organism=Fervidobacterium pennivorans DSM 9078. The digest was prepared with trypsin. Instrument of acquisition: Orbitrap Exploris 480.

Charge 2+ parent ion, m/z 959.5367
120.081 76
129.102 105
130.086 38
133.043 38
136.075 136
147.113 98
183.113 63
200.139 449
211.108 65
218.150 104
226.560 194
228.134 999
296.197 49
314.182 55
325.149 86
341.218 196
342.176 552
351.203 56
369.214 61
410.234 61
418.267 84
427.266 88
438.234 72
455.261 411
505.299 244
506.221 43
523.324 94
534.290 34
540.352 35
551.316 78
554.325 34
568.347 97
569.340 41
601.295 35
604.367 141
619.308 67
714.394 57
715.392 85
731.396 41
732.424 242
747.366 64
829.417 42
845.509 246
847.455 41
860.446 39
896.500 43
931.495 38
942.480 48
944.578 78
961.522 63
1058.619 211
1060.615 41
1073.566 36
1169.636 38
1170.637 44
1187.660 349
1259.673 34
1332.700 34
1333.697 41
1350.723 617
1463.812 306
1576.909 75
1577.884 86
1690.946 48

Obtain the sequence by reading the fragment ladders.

For precursor m/z 959.5367 and charge 2+: neutral mass 1917.059 Da.

Beginning at water plus a proton (19.018), read the y ions from the C-terminus:
y1 147.113: +128.095 = K
y2 218.150: +71.037 = A
y4 418.267: +200.117 = a mass that would fit L/I + S, or T + V
y5 505.299: +87.032 = S
y6 604.367: +99.068 = V
y7 732.424: +128.057 = Q
y8 845.509: +113.085 = L/I
y9 944.578: +99.069 = V
y10 1058.619: +114.041 = N
y11 1187.660: +129.041 = E
y12 1350.723: +163.063 = Y
y13 1463.812: +113.089 = L/I
y14 1576.909: +113.097 = L/I
y15 1690.946: +114.037 = N
How far from the last y ion to MH+? 227.12 = a mass that would fit A + R, or L/I + N, or Q + V

b ions: N-terminus first, starting mass one proton (1.007):
b2 228.134: +227.127 = a mass that would fit A + R, or L/I + N, or Q + V
b3 342.176: +114.042 = N
b4 455.261: +113.085 = L/I
b5 568.347: +113.086 = L/I
b7 860.446: +292.099 = a mass that would fit E + Y
b9 1073.566: +213.120 = a mass that would fit G + R, or N + V

Together the steps give [227.127 Da]NLLYENVLQVS[200.117 Da]AK, with each open stretch written as its mass. Read L as L or I.

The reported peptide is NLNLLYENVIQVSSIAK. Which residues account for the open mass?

- NL: calculated 227.127, observed 227.127
- SI: calculated 200.116, observed 200.117
Its calculated mass is 1917.057 Da, and the precursor gives 1917.059.

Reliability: 0.99
Identified fragments: y1-18 (129.102), y1-17 (130.086), Y immonium (136.075), y1 (147.113), a2 (200.139), b2-17 (211.108), y2 (218.150), b2 (228.134), a3 (314.182), b3-17 (325.149), internal-LNL (341.218), b3 (342.176), y4 (418.267), a4 (427.266), b4-17 (438.234), b4 (455.261), y5 (505.299), internal-YENV (506.221), a5 (540.352), b5-17 (551.316), b5 (568.347), y6 (604.367), y7-17 (715.392), y7 (732.424), y8 (845.509), b7 (860.446), y9 (944.578), y10 (1058.619), b9 (1073.566), y11-17 (1170.637), y11 (1187.660), y12-17 (1333.697), y12 (1350.723), y13 (1463.812), y14 (1576.909), y15 (1690.946)